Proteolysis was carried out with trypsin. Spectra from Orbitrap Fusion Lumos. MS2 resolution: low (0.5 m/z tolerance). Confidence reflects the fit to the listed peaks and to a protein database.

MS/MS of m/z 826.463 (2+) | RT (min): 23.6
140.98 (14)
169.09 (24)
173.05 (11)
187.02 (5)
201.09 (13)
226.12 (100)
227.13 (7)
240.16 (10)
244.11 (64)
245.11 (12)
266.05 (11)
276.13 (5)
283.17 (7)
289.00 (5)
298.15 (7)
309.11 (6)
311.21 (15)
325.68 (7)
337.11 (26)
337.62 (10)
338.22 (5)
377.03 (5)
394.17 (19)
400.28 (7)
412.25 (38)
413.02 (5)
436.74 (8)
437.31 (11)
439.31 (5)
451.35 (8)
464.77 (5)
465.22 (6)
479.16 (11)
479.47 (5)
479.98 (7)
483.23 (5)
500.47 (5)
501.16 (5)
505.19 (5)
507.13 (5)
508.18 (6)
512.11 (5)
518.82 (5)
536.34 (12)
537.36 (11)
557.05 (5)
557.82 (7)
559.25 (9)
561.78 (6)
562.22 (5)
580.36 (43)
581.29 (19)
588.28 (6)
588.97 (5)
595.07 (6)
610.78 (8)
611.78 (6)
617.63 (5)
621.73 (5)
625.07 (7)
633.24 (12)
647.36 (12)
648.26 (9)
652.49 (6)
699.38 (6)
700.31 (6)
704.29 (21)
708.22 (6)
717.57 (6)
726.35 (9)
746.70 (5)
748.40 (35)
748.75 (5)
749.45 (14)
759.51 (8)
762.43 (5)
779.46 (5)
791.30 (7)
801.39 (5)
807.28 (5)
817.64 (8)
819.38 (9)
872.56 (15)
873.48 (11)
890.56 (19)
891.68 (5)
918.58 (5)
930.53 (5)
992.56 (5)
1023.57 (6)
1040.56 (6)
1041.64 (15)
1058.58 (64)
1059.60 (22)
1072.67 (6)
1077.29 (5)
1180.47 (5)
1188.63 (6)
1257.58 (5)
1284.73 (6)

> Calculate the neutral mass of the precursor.
In daltons, 1650.911, from (m/z − 1.00728) × 2.

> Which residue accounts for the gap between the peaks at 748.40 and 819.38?
Between the peaks lies a gap of 70.98, matching alanine (A), for which the residue mass is 71.04.

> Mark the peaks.
244.11: y(2), 412.25: y(4), 483.23: y(5), 580.36: y(6), 748.40: y(8), 819.38: y(9), 890.56: y(10), 1058.58: y(12), 726.35: y(16) 2+, 201.09: b(2), 762.43: b(8), 1072.67: b(12), 226.12: y(2)-H2O, 394.17: y(4)-H2O, 1040.56: y(12)-H2O, 1041.64: y(12)-NH3, 173.05: a(2), 581.29: y(6) isotope, 891.68: y(10) isotope, 1059.60: y(12) isotope

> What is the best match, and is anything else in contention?
AEPAPKPAAAPAPAPAPK
Assignment confidence: near certain

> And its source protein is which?
Rhodanese domain-containing protein (CHLRE_05g247450v5, A0A2K3DS48), residues 820 to 837.

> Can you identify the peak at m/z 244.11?
m/z 244.11 is identified as y(2), representing the last 2 residues (PK), charge 1+.